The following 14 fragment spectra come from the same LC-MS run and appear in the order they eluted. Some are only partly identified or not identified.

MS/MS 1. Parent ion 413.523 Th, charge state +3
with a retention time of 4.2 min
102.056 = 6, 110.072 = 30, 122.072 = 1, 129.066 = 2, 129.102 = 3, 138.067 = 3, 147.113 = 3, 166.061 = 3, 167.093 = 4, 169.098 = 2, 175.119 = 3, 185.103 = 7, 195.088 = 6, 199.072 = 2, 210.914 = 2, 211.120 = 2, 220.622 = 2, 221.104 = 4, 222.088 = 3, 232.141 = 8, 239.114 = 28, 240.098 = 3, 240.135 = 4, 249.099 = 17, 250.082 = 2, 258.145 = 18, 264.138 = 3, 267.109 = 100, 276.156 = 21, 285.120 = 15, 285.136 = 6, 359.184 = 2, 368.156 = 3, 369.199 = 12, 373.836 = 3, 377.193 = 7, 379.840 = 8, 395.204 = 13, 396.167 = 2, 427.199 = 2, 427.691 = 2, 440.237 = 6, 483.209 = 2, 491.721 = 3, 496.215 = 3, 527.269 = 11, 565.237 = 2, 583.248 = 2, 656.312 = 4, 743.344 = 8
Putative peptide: THEQSESAHGR
Estimated probability: 0.99
PTMs: none
Formula: C48H75N19O20
Bond coverage: 10 of 10
Protein match: Filaggrin (FLG, P20930)
Taxon: Homo sapiens
Precursor neutral mass: 1237.547 Da
Explained peaks:
110.072  imm. H
239.114  b2
369.199  y3
527.269  y5
232.141  y2
379.840  y10+++
743.344  y7
185.103  y3++
440.237  y4
102.056  imm. E
656.312  y6
221.104  b2-H2O
491.721  y9-H2O++
175.119  y1
368.156  b3
264.138  y5++
496.215  b4
240.098  b4-NH3++
565.237  b5-H2O
427.199  y8-H2O++
220.622  y4++
211.120  a2
583.248  b5
427.691  y8-NH3++

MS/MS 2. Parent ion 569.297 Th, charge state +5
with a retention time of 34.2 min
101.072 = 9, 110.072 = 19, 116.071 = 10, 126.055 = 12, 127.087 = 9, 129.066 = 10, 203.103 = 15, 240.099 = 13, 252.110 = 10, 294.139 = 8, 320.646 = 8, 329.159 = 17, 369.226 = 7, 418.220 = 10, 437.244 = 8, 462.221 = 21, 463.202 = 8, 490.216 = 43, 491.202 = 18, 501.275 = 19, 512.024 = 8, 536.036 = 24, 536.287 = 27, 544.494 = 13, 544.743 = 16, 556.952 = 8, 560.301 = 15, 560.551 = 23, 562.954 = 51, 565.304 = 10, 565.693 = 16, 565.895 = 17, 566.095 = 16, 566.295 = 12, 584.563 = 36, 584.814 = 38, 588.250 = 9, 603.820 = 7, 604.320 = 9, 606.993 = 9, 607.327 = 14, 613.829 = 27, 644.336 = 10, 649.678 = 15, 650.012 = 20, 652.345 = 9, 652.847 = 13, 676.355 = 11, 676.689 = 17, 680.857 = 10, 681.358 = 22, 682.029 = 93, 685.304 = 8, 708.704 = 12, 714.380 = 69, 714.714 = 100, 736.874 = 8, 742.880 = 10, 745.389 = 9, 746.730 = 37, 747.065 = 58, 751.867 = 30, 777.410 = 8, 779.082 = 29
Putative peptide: QQGGHPPPPQGRPQGPPQQGGHPRPPR
Estimated probability: 0.90
PTMs: none
Formula: C122H188N46O34
Bond coverage: 11 of 26
Protein match: Salivary acidic proline-rich phosphoprotein 1/2 (PRH1, P02810)
Taxon: Homo sapiens
Precursor neutral mass: 2841.449 Da
Explained peaks:
714.714  y20+++ iso1
682.029  y19+++
714.380  y20+++
747.065  y21+++ iso1
490.216  b5-H2O
746.730  y21+++
751.867  b15-NH3++
779.082  y22+++
613.829  y11++
650.012  y18+++ iso1
110.072  imm. H
501.275  y9++
491.202  b5-NH3
565.895  prec-NH3^5
565.693  prec-H2O^5
566.095  prec-NH3^5 iso1
649.678  y18+++
607.327  y17+++ iso1
240.099  b2-NH3
566.295  prec-NH3^5 iso2
252.110  GGH internal
565.304  y10++
101.072  a1
606.993  y17+++
588.250  b6-NH3
437.244  y8++
685.304  b7-NH3
294.139  b6-H2O++
369.226  y3

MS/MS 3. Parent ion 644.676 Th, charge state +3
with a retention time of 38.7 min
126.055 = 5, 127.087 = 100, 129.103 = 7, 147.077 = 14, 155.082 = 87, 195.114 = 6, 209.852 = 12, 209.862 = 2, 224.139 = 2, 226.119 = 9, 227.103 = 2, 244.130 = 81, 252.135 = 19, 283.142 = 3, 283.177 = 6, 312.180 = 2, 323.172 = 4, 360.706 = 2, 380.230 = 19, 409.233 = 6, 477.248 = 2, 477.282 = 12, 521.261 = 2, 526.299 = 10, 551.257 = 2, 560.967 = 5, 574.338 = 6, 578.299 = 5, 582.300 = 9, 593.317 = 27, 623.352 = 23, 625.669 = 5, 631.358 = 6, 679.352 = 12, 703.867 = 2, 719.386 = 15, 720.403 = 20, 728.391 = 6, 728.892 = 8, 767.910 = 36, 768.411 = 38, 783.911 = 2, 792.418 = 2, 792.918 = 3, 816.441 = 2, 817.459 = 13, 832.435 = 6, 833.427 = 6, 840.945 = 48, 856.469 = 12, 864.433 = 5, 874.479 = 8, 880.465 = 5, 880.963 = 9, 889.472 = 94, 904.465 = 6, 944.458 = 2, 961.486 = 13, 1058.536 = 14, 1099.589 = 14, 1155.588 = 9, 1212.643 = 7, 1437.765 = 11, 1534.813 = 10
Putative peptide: GPPPPGQPKNGGQPPPGQPK
Estimated probability: 0.85
PTMs: none
Formula: C86H134N26O25
Bond coverage: 8 of 19
Precursor neutral mass: 1931.006 Da
Explained peaks:
127.087  a2
889.472  y18++
155.082  b2
840.945  y17++
593.317  y18+++
623.352  y6
720.403  y7
252.135  b3
856.469  b9
526.299  y5
226.119  QP internal
582.300  PKNGGQ internal
880.963  y18-NH3++
129.103  y1-H2O
832.435  y17-NH3++
195.114  PP internal
560.967  y17+++
625.669  y19+++
323.172  QPP internal
283.142  PGQ internal
792.918  y16++ iso1
360.706  y7++
783.911  y16-NH3++
792.418  y16++
477.248  b10-NH3++
224.139  a3
703.867  b15++
312.180  y6++

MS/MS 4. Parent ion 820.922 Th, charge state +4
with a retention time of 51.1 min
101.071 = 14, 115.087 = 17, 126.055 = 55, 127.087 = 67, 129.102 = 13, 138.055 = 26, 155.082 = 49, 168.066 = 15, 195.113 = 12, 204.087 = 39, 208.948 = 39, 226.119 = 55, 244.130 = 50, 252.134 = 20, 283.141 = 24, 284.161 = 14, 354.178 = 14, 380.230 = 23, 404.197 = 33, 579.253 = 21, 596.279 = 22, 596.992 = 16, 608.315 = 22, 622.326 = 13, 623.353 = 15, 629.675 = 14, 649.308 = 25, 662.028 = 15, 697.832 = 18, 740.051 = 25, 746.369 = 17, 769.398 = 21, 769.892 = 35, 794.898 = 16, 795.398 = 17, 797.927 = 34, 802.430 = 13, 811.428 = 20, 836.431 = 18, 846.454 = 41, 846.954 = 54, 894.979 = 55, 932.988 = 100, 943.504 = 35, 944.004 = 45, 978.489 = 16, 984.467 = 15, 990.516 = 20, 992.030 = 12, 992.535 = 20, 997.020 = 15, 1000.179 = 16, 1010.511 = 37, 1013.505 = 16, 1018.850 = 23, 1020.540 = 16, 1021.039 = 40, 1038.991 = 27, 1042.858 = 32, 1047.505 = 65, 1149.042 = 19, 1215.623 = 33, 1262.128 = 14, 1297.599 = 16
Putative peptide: PQGPPQQGGHQQGPPPPPPGKPQGPPPQGGRPQ with an M+1 precursor
Estimated probability: 0.90
PTMs: none
Formula: C144H219N47O42
Bond coverage: 13 of 32
Protein match: Salivary acidic proline-rich phosphoprotein 1/2 (PRH1, P02810)
Taxon: Homo sapiens
Precursor neutral mass: 3279.659 Da (M+1 peak)
Explained peaks:
226.119  b2
894.979  y18++
846.954  y17++ iso1
244.130  y2
944.004  y19++ iso1
846.454  y17++
1021.039  y21++ iso1
943.504  y19++
797.927  y16++
1215.623  y12
649.308  b13++
283.141  b3
1018.850  y31+++
380.230  PPGK internal
608.315  y12++
252.134  GPP internal
990.516  y10
992.535  y20++ iso1
836.431  y8
697.832  b14++
746.369  b15++
795.398  b16++ iso1
794.898  b16++
1297.599  b13
1020.540  y21++
596.992  y18+++
984.467  b10
354.178  PQQ internal
1262.128  b26-H2O++
101.071  imm. Q
992.030  y20++

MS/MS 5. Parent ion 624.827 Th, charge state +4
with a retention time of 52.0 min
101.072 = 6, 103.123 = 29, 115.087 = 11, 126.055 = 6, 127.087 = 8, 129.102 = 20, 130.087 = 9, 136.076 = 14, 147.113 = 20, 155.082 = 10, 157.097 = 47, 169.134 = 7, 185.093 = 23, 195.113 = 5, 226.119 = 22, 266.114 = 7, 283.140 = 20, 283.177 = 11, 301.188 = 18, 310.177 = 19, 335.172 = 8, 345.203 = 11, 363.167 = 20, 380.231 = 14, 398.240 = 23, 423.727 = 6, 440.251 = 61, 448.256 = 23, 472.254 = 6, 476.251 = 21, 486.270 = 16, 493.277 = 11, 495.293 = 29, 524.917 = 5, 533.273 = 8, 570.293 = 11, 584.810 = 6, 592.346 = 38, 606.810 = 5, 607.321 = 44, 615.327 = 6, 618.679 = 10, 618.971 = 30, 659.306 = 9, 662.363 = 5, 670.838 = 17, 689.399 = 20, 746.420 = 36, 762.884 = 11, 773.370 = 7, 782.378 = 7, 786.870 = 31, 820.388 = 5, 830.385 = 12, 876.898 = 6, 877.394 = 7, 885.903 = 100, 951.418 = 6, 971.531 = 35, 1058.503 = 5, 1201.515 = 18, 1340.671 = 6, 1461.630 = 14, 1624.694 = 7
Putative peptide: SPPGKPQGPPPQGGNQPQGPPPPPGK with an M+1 precursor
Estimated probability: 0.90
PTMs: none
Formula: C111H171N33O33
Bond coverage: 13 of 25
Precursor neutral mass: 2495.279 Da (M+1 peak)
Explained peaks:
157.097  a2
607.321  y12++
592.346  y6
746.420  y8
971.531  y10
495.293  y5
398.240  y4
185.093  b2
689.399  y7
147.113  y1
283.140  PQG internal
129.102  y1-H2O
301.188  y3
486.270  y10++
380.231  y4-H2O
283.177  y3-H2O
762.884  b16++
345.203  y7++
130.087  y1-NH3
423.727  b9++
472.254  b10++
584.810  b12++
101.072  imm. Q

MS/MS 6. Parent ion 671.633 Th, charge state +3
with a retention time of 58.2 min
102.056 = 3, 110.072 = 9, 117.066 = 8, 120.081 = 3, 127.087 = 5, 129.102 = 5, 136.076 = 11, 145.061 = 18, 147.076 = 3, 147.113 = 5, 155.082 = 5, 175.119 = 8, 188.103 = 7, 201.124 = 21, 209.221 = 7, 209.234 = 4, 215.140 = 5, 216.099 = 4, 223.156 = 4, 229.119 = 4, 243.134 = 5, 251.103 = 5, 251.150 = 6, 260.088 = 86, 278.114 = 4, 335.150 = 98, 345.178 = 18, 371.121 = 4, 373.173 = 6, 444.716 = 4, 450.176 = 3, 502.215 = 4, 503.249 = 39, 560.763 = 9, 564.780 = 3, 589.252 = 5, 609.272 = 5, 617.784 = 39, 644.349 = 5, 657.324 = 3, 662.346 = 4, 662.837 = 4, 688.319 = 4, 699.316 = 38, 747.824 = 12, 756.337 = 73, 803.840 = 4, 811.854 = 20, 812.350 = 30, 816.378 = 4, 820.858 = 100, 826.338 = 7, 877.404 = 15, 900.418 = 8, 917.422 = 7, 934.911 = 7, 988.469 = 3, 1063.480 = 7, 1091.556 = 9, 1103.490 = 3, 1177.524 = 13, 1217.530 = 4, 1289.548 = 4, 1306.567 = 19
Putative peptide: SGDIENYNDATQVRDC(cam)R
Estimated probability: 0.99
PTMs: carbamidomethylation on C16
Formula: C79H125N27O33S
Bond coverage: 11 of 16
Precursor neutral mass: 2011.877 Da
Explained peaks:
820.858  y13++
335.150  y2
260.088  b3
756.337  y12++
503.249  y8++
617.784  y10++
699.316  y11++
812.350  y13-NH3++
201.124  DI-CO internal
811.854  y13-H2O++
145.061  b2
345.178  a4
877.404  y14++
747.824  y12-NH3++
136.076  imm. Y
560.763  y9++
117.066  a2
175.119  y1
934.911  y15++
917.422  y7-NH3
373.173  b4
589.252  y4-NH3
243.134  IE internal
215.140  IE-CO internal
609.272  y10-NH3++
816.378  y6-NH3
688.319  y5-NH3
229.119  DI internal
1217.530  y10-NH3
502.215  b5
278.114  NY internal
988.469  y8-NH3
102.056  imm. E
1103.490  y9-NH3
450.176  y3

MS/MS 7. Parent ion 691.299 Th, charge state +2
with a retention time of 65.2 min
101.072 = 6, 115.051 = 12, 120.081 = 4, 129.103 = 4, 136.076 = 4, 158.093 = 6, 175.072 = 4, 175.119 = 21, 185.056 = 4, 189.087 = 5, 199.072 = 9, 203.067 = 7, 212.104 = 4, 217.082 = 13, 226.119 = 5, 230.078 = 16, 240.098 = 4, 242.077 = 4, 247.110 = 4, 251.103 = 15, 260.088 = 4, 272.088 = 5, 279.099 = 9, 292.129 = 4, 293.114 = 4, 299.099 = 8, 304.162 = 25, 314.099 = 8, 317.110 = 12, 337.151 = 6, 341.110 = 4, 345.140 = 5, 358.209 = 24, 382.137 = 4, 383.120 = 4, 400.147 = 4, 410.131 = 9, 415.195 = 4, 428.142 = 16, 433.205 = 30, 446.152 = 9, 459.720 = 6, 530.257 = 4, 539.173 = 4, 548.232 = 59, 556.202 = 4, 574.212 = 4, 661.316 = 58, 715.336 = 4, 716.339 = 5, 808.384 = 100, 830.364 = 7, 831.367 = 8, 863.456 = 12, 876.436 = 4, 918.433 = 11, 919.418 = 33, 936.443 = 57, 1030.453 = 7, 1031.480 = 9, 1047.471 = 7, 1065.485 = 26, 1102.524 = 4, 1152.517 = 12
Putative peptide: GGDSEQFIDEER
Estimated probability: 0.75
Next best: GGDSEQFLDEER - 0.20
Precursor neutral mass: 1380.583 Da
Explained peaks under the best match:
808.384  y6
548.232  y4
661.316  y5
936.443  y7
919.418  y7-NH3
433.205  y3
1065.485  y8
304.162  y2
175.119  y1
428.142  b5-H2O
230.078  b3
217.082  SE internal
1152.517  y9
317.110  b4
115.051  b2
918.433  y7-H2O
199.072  SE-H2O internal
446.152  b5
299.099  b4-H2O
203.067  DS internal
1047.471  y8-H2O
101.072  imm. Q
459.720  y7-H2O++
158.093  y1-NH3
189.087  SE-CO internal
345.140  SEQ internal
175.072  DS-CO internal
120.081  imm. F
415.195  y3-H2O
574.212  b6
185.056  DS-H2O internal
242.077  GDS-H2O internal
260.088  GDS internal
556.202  b6-H2O

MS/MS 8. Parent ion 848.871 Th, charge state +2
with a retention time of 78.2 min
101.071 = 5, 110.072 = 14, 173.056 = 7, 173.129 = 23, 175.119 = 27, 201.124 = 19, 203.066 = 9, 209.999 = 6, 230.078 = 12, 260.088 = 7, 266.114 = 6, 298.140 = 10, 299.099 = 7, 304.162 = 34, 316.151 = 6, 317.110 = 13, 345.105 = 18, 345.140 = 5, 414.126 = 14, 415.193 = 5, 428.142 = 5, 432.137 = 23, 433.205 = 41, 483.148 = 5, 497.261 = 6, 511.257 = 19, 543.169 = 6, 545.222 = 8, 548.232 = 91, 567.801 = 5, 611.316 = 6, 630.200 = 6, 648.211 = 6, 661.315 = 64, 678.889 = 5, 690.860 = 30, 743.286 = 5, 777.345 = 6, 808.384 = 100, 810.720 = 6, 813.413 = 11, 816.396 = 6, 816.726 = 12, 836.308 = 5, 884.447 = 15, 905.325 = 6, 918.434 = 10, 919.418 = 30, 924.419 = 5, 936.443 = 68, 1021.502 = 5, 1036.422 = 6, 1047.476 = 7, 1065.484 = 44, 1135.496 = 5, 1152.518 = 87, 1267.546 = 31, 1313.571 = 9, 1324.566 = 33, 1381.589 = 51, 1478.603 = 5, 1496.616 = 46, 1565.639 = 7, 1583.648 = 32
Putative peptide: ISDGGDSEQFIDEER
Estimated probability: 0.99
PTMs: none
Formula: C69H105N19O31
Bond coverage: 14 of 14
Protein match: Salivary acidic proline-rich phosphoprotein 1/2 (PRH1, P02810)
Taxon: Homo sapiens
Precursor neutral mass: 1695.727 Da
Explained peaks:
808.384  y6
548.232  y4
1152.518  y9
936.443  y7
661.315  y5
1381.589  y12
1496.616  y13
1065.484  y8
433.205  y3
304.162  y2
1324.566  y11
1583.648  y14
1267.546  y10
919.418  y7-NH3
175.119  y1
173.129  a2
201.124  b2
345.105  DGGD internal
317.110  SDGG internal
230.078  DGG internal
298.140  b3-H2O
918.434  y7-H2O
203.066  SD internal
545.222  b6
1047.476  y8-H2O
1565.639  y14-H2O
260.088  SDG internal
173.056  DG internal
316.151  b3
1036.422  b10
1135.496  y9-NH3
1478.603  y13-H2O
345.140  SEQ internal
101.071  imm. Q
415.193  y3-H2O
743.286  b8-H2O

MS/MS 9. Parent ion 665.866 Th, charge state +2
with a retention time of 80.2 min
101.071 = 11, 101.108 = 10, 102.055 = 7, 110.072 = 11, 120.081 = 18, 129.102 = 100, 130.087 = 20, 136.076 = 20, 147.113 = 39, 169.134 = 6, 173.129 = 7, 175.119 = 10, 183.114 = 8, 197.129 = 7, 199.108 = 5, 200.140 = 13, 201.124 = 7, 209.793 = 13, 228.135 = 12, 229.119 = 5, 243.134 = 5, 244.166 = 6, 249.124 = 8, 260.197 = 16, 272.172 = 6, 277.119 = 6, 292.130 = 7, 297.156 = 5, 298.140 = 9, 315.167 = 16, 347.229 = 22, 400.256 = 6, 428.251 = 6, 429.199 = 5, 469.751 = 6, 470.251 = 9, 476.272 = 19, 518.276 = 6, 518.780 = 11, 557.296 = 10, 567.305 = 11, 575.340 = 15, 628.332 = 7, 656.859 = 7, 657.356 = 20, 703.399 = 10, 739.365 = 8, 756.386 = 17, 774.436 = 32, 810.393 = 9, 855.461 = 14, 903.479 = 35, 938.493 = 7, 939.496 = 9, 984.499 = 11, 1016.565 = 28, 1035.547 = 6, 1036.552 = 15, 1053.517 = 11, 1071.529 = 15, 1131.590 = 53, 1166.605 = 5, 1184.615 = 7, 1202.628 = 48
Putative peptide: KADLEAQVQ(deam)SLK
Estimated probability: 0.99
PTMs: deamidation on Q9
Formula: C57H99N15O21
Bond coverage: 11 of 11
Protein match: Keratin, type I cytoskeletal 39 (KRT39, Q6A163)
Taxon: Homo sapiens
Precursor neutral mass: 1329.717 Da
Explained peaks:
129.102  y1-H2O
1131.590  y10
1202.628  y11
147.113  y1
903.479  y8
774.436  y7
1016.565  y9
347.229  y3
657.356  prec-NH3++
130.087  y1-NH3
476.272  y4
756.386  b7
315.167  b3
260.197  y2
575.340  y5
1071.529  b10
855.461  b8
200.140  b2
228.135  QV internal
984.499  b9
1053.517  b10-H2O
101.071  imm. Q
703.399  y6
557.296  b5
101.108  a1
298.140  b3-NH3
183.114  b2-NH3
739.365  b7-NH3
1184.615  b11
201.124  SL internal
656.859  prec-H2O++
628.332  b6
173.129  SL-CO internal
102.055  imm. E
428.251  b4
400.256  a4
1166.605  b11-H2O
243.134  LE internal
297.156  b3-H2O
229.119  DL internal
429.199  ADLE internal

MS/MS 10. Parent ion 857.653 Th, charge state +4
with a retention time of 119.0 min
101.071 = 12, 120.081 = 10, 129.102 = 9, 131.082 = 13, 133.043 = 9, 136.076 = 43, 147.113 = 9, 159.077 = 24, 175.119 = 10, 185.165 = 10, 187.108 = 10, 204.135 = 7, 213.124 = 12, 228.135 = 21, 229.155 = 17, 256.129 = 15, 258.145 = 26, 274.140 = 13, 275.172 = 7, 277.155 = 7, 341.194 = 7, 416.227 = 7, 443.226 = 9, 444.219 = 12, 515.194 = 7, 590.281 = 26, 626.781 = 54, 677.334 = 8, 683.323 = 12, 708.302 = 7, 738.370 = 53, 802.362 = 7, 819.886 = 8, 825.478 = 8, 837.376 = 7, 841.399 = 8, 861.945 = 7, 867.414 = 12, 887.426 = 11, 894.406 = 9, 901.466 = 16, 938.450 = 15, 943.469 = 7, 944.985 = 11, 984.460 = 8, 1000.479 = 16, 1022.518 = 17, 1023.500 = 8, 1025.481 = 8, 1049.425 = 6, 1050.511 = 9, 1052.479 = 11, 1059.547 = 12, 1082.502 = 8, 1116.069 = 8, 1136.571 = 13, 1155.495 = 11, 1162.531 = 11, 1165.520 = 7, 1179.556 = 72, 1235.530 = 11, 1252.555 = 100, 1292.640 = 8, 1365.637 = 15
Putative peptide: AVQGPPERDLC(cam)GC(cam)YSVSSVLPGC(cam)AEPWNHGK
Estimated probability: 0.90
PTMs: carbamidomethylation on C11, carbamidomethylation on C13 and carbamidomethylation on C23
Formula: C146H223N43O47S3
Bond coverage: 11 of 30
Protein match: Immunoglobulin heavy constant alpha 1 (IGHA1, P01876)
Taxon: Homo sapiens
Precursor neutral mass: 3426.583 Da
Explained peaks:
1252.555  y11
626.781  y11++
738.370  y6
136.076  imm. Y
1365.637  y12
256.129  SVS-H2O internal
938.450  y8
274.140  SVS internal
101.071  imm. Q
867.414  y7
683.323  y12++
1155.495  y10
1235.530  y11-NH3
187.108  y2-NH3
147.113  y1
129.102  y1-H2O
133.043  imm. C(cam)
819.886  y15++
341.194  y3
802.362  b14++
515.194  PGC(cam)AE internal
204.135  y2

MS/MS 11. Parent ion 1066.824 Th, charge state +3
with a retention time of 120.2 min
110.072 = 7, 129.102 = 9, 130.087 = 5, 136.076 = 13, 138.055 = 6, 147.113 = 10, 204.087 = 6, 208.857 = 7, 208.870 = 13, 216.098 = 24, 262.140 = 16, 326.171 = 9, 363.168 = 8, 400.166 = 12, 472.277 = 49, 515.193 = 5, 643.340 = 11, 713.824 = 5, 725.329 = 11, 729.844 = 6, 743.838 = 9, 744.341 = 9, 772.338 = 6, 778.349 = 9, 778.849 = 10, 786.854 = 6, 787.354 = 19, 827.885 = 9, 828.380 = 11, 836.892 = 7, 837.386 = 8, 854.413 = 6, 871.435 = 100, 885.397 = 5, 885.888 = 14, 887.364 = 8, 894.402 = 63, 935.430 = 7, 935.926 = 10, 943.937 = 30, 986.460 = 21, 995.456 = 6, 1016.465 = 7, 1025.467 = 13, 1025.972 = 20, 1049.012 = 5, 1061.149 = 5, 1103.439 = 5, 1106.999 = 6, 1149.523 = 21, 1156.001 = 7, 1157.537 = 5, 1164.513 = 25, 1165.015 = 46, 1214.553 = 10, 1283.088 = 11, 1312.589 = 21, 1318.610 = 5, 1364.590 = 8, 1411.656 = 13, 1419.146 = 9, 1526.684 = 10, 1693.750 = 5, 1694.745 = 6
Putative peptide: TNFNSAHDTDRNLSVDVYYDPMGNPLDK
Estimated probability: 0.99
PTMs: none
Formula: C137H204N38O49S
Bond coverage: 17 of 27
Protein match: Protein-glutamine gamma-glutamyltransferase E (TGM3, Q08188)
Taxon: Homo sapiens
Precursor neutral mass: 3197.450 Da
Explained peaks:
871.435  y8
894.402  b16++
472.277  y4
1165.015  b20++ iso1
943.937  b17++
1164.513  b20++
216.098  b2
986.460  y9
1149.523  y10
1312.589  y11
1025.972  b18++ iso1
787.354  b14++
262.140  y2
885.888  b16-NH3++
1025.467  b18++
136.076  imm. Y
1411.656  y12
400.166  PMGN internal
828.380  b15-NH3++
643.340  y6
147.113  y1
778.849  b14-H2O++ iso1
1526.684  y13
935.926  b17-NH3++ iso1
827.885  b15-H2O++
326.171  PLD internal
744.341  a7
778.349  b14-H2O++
743.838  b13++
129.102  y1-H2O
837.386  b15++ iso1
887.364  b8
363.168  b3
110.072  imm. H
1156.001  b20-NH3++
836.892  b15++
1016.465  b18-H2O++
935.430  b17-NH3++
772.338  b7
854.413  y8-NH3
1106.999  b19++
130.087  y1-NH3
1061.149  prec-NH3+++
885.397  b16-H2O++
1103.439  b10

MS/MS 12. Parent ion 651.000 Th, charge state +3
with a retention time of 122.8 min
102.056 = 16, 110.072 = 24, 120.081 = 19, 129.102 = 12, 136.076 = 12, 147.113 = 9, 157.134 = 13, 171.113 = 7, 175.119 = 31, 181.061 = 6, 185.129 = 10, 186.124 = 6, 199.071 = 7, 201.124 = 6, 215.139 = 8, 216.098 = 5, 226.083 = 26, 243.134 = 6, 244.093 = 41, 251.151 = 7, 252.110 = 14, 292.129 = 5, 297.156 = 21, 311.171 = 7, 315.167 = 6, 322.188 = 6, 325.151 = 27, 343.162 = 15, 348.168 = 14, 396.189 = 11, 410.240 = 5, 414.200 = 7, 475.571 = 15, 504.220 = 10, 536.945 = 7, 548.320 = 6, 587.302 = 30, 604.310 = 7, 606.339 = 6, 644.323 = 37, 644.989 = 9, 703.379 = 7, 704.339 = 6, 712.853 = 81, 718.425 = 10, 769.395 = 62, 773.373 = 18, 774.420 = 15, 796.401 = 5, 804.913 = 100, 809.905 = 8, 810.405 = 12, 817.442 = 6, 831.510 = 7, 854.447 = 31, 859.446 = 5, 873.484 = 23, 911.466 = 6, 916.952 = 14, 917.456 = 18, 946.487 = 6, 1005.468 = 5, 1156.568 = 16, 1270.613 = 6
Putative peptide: ENVAIHNPFRPWWER
Estimated probability: 0.99
PTMs: none
Formula: C91H127N27O22
Bond coverage: 9 of 14
Precursor neutral mass: 1949.978 Da
Explained peaks:
804.913  y12++
712.853  y10++
769.395  y11++
244.093  b2
644.323  y9++
175.119  y1
854.447  y13++
587.302  y8++
325.151  b3-H2O
226.083  b2-H2O
110.072  imm. H
120.081  imm. F
773.373  y5
102.056  a1
1156.568  y8-NH3
343.162  b3
252.110  HN internal
157.134  AI-CO internal
396.189  b4-H2O
185.129  AI internal
644.989  prec-H2O+++
536.945  y12+++
251.151  IH internal
414.200  b4
171.113  VA internal
315.167  a3
704.339  y10-NH3++
322.188  AIH internal
911.466  y14++
1270.613  y9-NH3
216.098  a2
796.401  y12-NH3++

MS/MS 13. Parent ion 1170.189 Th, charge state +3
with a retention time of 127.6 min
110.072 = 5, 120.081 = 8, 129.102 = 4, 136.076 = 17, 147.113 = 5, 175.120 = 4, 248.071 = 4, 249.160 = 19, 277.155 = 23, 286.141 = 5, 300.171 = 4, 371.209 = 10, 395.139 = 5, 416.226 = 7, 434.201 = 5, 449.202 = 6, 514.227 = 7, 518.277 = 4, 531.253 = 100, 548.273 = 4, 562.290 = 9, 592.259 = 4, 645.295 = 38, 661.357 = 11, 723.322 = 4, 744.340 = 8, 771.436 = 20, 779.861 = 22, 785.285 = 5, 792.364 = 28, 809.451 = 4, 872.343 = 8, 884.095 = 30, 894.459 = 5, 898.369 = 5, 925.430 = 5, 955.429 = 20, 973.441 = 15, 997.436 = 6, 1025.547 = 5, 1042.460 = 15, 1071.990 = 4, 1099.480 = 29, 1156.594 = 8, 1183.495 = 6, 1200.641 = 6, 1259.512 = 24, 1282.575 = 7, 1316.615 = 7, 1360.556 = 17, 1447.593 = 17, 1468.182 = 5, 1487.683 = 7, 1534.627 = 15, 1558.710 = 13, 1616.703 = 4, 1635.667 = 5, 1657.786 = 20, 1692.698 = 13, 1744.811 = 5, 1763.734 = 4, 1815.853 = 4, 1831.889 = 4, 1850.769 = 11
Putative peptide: IYVDAVINHMC(cam)GNAVSAGTSSTC(cam)GSYFNPGSRD with an M+1 precursor
Estimated probability: 0.90
PTMs: carbamidomethylation on C11 and carbamidomethylation on C23
Formula: C146H223N43O52S3
Bond coverage: 23 of 32
Precursor neutral mass: 3507.545 Da (M+1 peak)
Explained peaks:
531.253  y5
645.295  y6
1099.480  y10
792.364  y7
1259.512  y11
277.155  b2
779.861  b14++
955.429  y8
1657.786  b15
249.160  a2
1360.556  y12
1447.593  y13
136.076  imm. Y
1534.627  y14
1042.460  y9
1558.710  b14
1692.698  y16
661.357  b6
1850.769  y18
562.290  b5
1156.594  b10
744.340  b13++
120.081  imm. F
1316.615  b11
514.227  y5-NH3
1487.683  b13
449.202  YVDA internal
286.141  VDA internal
1635.667  y15
1025.547  b9
434.201  y4
110.072  imm. H
1744.811  b16
1763.734  y17
1815.853  b17

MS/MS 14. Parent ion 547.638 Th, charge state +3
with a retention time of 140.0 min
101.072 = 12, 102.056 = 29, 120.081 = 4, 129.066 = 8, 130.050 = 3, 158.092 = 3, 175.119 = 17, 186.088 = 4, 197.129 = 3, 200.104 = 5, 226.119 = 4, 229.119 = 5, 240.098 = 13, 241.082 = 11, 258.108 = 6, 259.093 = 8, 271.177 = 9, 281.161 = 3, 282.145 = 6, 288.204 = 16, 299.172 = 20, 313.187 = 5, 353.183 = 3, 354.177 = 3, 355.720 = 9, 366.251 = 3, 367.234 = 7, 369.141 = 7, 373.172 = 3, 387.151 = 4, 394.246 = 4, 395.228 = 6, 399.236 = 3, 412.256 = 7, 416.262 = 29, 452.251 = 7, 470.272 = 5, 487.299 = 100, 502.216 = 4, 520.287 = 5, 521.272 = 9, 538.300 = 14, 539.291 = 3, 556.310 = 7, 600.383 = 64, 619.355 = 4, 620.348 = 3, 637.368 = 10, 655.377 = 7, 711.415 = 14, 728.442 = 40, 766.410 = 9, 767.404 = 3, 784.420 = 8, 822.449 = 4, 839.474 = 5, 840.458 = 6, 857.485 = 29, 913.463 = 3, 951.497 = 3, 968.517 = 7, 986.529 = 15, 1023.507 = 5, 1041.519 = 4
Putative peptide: QGLIGSVEEQLAQLR
Estimated probability: 0.99
PTMs: none
Formula: C70H121N21O24
Bond coverage: 12 of 14
Precursor neutral mass: 1639.892 Da
Explained peaks:
487.299  y4
600.383  y5
728.442  y6
102.056  imm. E
416.262  y3
857.485  y7
299.172  b3
175.119  y1
288.204  y2
986.529  y8
711.415  y6-NH3
538.300  b6-H2O
240.098  EQ-H2O internal
101.072  a1
241.082  EE-H2O internal
637.368  b7-H2O
766.410  b8-H2O
271.177  a3
259.093  EE internal
784.420  b8
412.256  b4
655.377  b7
968.517  y8-H2O
452.251  b5-NH3
556.310  b6
369.141  EEQ-H2O internal
395.228  b4-NH3
258.108  EQ internal
840.458  y7-NH3
282.145  b3-NH3
1023.507  b10-H2O
470.272  y4-NH3
200.104  AQ internal
229.119  VE internal
313.187  QLA internal
839.474  y7-H2O
186.088  b2
1041.519  b10
394.246  b4-H2O
387.151  EEQ internal
158.092  a2
399.236  y3-NH3
913.463  b9
281.161  b3-H2O
373.172  GSVE internal

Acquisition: Organism: Homo sapiens. Experimental condition: material: stimulated saliva; extract: LysC and trypsin digest; method: nano-LC C18 reversed phase, Q Exactive HF, top12 DDA HCD. Note that fragmentation was by HCD.